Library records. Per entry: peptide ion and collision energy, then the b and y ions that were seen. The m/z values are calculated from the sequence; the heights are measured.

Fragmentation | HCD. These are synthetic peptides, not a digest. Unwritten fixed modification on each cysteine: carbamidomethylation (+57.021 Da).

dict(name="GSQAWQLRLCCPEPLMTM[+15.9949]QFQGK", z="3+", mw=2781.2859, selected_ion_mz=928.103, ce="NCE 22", peaks=[
    (204.134, 12.6, "y2"),
    (344.156, 21.1, "b4"),
    (530.236, 18.0, "b5"),
    (598.794, 100.0, "y10²⁺"),
    (600.801, 7.8, "b10²⁺"),
    (658.294, 9.7, "b6"),
    (680.816, 41.4, "b11²⁺"),
    (711.841, 75.0, "y12²⁺"),
    (729.342, 11.7, "b12²⁺"),
    (754.355, 10.7, "y6"),
    (771.378, 7.9, "b7"),
    (791.857, 38.9, "y13²⁺"),
    (793.864, 94.2, "b13²⁺"),
    (842.390, 9.7, "b14²⁺"),
    (855.403, 32.7, "y7"),
    (871.872, 19.0, "y14²⁺"),
    (898.932, 26.3, "b15²⁺"),
    (927.480, 20.5, "b8"),
    (964.452, 15.9, "b16²⁺"),
    (986.443, 26.0, "y8"),
    (1006.465, 36.8, "y16²⁺"),
    (1040.564, 14.5, "b9"),
    (1063.007, 8.0, "y17²⁺"),
    (1099.527, 10.7, "y9"),
    (1127.036, 32.4, "y18²⁺"),
    (1196.580, 96.2, "y10"),
    (1200.594, 28.7, "b10"),
    (1220.076, 34.2, "y19²⁺"),
    (1255.594, 18.8, "y20²⁺"),
    (1290.087, 10.7, "b21²⁺"),
    (1319.624, 9.6, "y21²⁺"),
    (1360.625, 34.4, "b11"),
    (1422.676, 23.1, "y12"),
    (1582.706, 8.5, "y13"),
    (1586.720, 28.0, "b13")
])

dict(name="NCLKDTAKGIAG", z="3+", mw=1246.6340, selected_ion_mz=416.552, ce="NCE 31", peaks=[
    (147.076, 100.0, "y2"),
    (275.081, 75.6, "b2"),
    (317.182, 13.6, "y4"),
    (388.165, 30.4, "b3"),
    (430.745, 11.6, "y9²⁺"),
    (445.277, 26.9, "y5"),
    (494.748, 20.0, "b9²⁺"),
    (516.314, 19.0, "y6"),
    (617.362, 11.2, "y7"),
    (631.287, 10.5, "b5"),
    (732.389, 26.9, "y8"),
    (803.372, 27.4, "b7"),
    (860.484, 10.3, "y9")
])

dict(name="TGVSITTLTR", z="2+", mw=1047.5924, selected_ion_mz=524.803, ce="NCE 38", peaks=[
    (159.076, 32.4, "b2"),
    (175.119, 11.7, "y1"),
    (258.145, 10.2, "b3"),
    (276.167, 4.5, "y2"),
    (345.177, 5.2, "b4"),
    (352.719, 0.2, "y6²⁺"),
    (389.251, 5.0, "y3"),
    (396.235, 0.2, "y7²⁺"),
    (458.261, 0.4, "b5"),
    (474.280, 0.4, "y9²⁺"),
    (490.298, 14.8, "y4"),
    (559.309, 0.2, "b6"),
    (591.346, 61.3, "y5"),
    (704.430, 26.2, "y6"),
    (773.440, 6.4, "b8"),
    (791.462, 100.0, "y7"),
    (890.531, 8.1, "y8"),
    (947.552, 6.5, "y9")
])

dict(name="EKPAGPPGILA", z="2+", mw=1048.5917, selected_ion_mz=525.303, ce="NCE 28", peaks=[
    (203.139, 97.9, "y2"),
    (258.145, 7.4, "b2"),
    (316.223, 2.5, "y3"),
    (355.198, 10.8, "b3"),
    (367.695, 5.7, "b8²⁺"),
    (424.237, 27.6, "b9²⁺"),
    (426.235, 7.6, "b4"),
    (470.297, 3.4, "y5"),
    (480.779, 39.2, "b10²⁺"),
    (483.256, 5.2, "b5"),
    (567.350, 10.7, "y6"),
    (624.372, 7.3, "y7"),
    (734.383, 19.0, "b8"),
    (792.461, 52.6, "y9"),
    (847.467, 100.0, "b9"),
    (960.551, 7.0, "b10")
])

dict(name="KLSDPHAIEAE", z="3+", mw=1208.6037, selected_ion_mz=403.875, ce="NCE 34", peaks=[
    (148.060, 100.0, "y1"),
    (219.098, 15.7, "y2"),
    (242.186, 5.2, "b2"),
    (329.218, 1.7, "b3"),
    (339.682, 59.2, "b6²⁺"),
    (375.201, 54.1, "b7²⁺"),
    (431.743, 10.9, "b8²⁺"),
    (444.245, 41.9, "b4"),
    (496.264, 9.8, "b9²⁺"),
    (541.298, 4.8, "b5"),
    (678.357, 5.9, "b6"),
    (749.394, 9.2, "b7"),
    (862.478, 1.0, "b8")
])

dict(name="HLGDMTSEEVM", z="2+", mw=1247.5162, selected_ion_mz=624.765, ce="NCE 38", peaks=[
    (150.058, 100.0, "y1"),
    (249.127, 35.1, "y2"),
    (251.150, 59.7, "b2"),
    (308.172, 6.7, "b3"),
    (328.147, 2.1, "b6²⁺"),
    (378.169, 1.6, "y3"),
    (423.199, 45.3, "b4"),
    (507.212, 1.6, "y4"),
    (554.239, 33.4, "b5"),
    (655.287, 35.7, "b6"),
    (742.319, 24.0, "b7"),
    (826.332, 2.5, "y7"),
    (871.361, 69.4, "b8"),
    (1000.404, 88.9, "b9"),
    (1099.472, 5.1, "b10")
])

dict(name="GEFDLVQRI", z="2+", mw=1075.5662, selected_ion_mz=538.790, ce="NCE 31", peaks=[
    (132.102, 15.0, "y1"),
    (187.071, 56.3, "b2"),
    (288.203, 16.3, "y2"),
    (334.140, 18.3, "b3"),
    (416.262, 54.5, "y3"),
    (449.167, 15.5, "b4"),
    (515.330, 98.9, "y4"),
    (628.414, 92.2, "y5"),
    (743.441, 100.0, "y6"),
    (890.509, 60.6, "y7")
])

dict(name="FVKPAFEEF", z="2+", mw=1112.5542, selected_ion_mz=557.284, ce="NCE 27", peaks=[
    (166.086, 100.0, "y1"),
    (247.144, 8.1, "b2"),
    (295.129, 4.3, "y2"),
    (410.224, 9.6, "b7²⁺"),
    (690.397, 7.9, "b6"),
    (739.330, 5.4, "y6"),
    (819.440, 17.8, "b7"),
    (867.425, 23.6, "y7"),
    (948.483, 22.6, "b8")
])

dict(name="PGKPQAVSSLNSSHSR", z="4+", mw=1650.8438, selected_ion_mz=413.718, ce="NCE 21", peaks=[
    (175.119, 11.9, "y1"),
    (200.109, 18.3, "y3²⁺"),
    (262.151, 22.5, "y2"),
    (287.141, 23.2, "y5²⁺"),
    (339.700, 21.1, "b7²⁺"),
    (344.162, 37.2, "y6²⁺"),
    (399.210, 56.4, "y3"),
    (426.732, 42.4, "b9²⁺"),
    (457.232, 32.4, "y13³⁺"),
    (483.274, 38.3, "b10²⁺"),
    (486.242, 40.9, "y4"),
    (487.736, 100.0, "y9²⁺"),
    (518.938, 85.3, "y15³⁺"),
    (537.270, 22.6, "y10²⁺"),
    (540.296, 33.0, "b11²⁺"),
    (573.274, 58.7, "y5"),
    (685.345, 14.5, "y13²⁺"),
    (687.317, 33.5, "y6")
])

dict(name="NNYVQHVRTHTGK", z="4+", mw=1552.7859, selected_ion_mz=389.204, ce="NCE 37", peaks=[
    (147.113, 57.0, "y1"),
    (153.095, 2.4, "y3²⁺"),
    (204.134, 86.8, "y2"),
    (229.093, 11.5, "b2"),
    (305.182, 83.8, "y3"),
    (312.510, 25.8, "y8³⁺"),
    (337.842, 4.1, "b8³⁺"),
    (350.198, 24.6, "y6²⁺"),
    (388.220, 5.4, "y10³⁺"),
    (399.733, 43.7, "y7²⁺"),
    (442.241, 19.3, "y4"),
    (468.262, 100.0, "y8²⁺"),
    (506.260, 13.7, "b8²⁺"),
    (532.291, 26.6, "y9²⁺"),
    (543.289, 11.6, "y5"),
    (581.826, 20.5, "y10²⁺"),
    (699.390, 25.3, "y6"),
    (798.458, 42.5, "y7"),
    (935.517, 26.4, "y8")
])

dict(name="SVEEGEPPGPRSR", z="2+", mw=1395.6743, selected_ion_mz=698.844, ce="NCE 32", peaks=[
    (175.119, 4.2, "y1"),
    (187.108, 9.5, "b2"),
    (262.151, 2.5, "y2"),
    (316.150, 4.8, "b3"),
    (383.720, 100.0, "y7²⁺"),
    (476.752, 20.8, "y9²⁺"),
    (502.214, 2.1, "b5"),
    (541.273, 17.8, "y10²⁺"),
    (572.326, 2.7, "y5"),
    (605.794, 7.7, "y11²⁺"),
    (631.257, 6.1, "b6"),
    (655.328, 2.6, "y12²⁺"),
    (669.379, 3.7, "y6"),
    (766.432, 24.1, "y7"),
    (952.496, 2.6, "y9"),
    (1135.538, 1.8, "b11"),
    (1210.581, 2.8, "y11"),
    (1222.570, 2.1, "b12")
])

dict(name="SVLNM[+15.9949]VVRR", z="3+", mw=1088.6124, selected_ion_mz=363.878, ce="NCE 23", peaks=[
    (175.119, 1.6, "y1"),
    (187.108, 9.8, "b2"),
    (265.182, 0.4, "y4²⁺"),
    (338.700, 0.8, "y5²⁺"),
    (395.721, 11.3, "y6²⁺"),
    (452.263, 100.0, "y7²⁺"),
    (501.797, 3.6, "y8²⁺")
])

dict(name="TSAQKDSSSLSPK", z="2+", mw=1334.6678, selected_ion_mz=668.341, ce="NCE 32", peaks=[
    (147.113, 18.5, "y1"),
    (189.087, 26.5, "b2"),
    (244.166, 100.0, "y2"),
    (331.198, 37.4, "y3"),
    (388.183, 19.7, "b4"),
    (474.753, 6.5, "y9²⁺"),
    (538.783, 12.9, "y10²⁺"),
    (574.301, 44.2, "y11²⁺"),
    (617.817, 27.6, "y12²⁺"),
    (631.305, 6.6, "b6"),
    (705.378, 30.3, "y7"),
    (820.405, 65.2, "y8"),
    (892.401, 6.3, "b9"),
    (948.500, 72.2, "y9"),
    (1005.485, 7.1, "b10"),
    (1076.558, 13.1, "y10"),
    (1092.517, 24.9, "b11"),
    (1147.595, 13.6, "y11")
])